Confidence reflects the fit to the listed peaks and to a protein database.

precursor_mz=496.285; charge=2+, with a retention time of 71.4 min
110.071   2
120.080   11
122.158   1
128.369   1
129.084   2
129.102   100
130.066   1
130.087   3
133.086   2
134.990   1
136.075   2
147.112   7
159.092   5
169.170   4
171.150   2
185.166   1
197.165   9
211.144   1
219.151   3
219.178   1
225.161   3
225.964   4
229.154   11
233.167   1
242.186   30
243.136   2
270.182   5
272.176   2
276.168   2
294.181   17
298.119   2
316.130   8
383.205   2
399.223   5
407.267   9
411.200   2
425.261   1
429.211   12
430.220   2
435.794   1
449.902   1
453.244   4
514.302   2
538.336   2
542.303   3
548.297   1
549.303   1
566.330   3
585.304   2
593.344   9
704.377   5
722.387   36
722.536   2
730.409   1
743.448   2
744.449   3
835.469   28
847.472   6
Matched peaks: 120.08 [F immonium], 129.10 [a1], 130.09 [y1-NH3], 147.11 [y1], 159.09 [W immonium], 242.19 [a2], 243.14 [int LE], 270.18 [b2], 276.17 [y2-H2O], 294.18 [y2], 298.12 [int EW-H2O], 316.13 [int EW], 399.22 [b3], 407.27 [y3], 411.20 [int LEW-H2O], 429.21 [int LEW], 585.30 [b4], 593.34 [y4], 704.38 [y5-H2O], 722.39 [y5], 835.47 [y6]
Peptide matches:
1. [+57.0215]-VLEWIFK: 85%
Chemical formula: C50H74N10O11; Backbone bonds with an ion: 6 of 6; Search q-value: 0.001; Order not fixed by the main ion series: none

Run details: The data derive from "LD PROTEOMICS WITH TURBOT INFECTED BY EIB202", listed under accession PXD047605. This one is from Scophthalmus maximus. The sample: material: liver lipid droplets; time: 48 hours post-injection; treatment: PBS injection (control). The digestion used trypsin. Acquisition details: instrument Q Exactive HF, fragmentation HCD.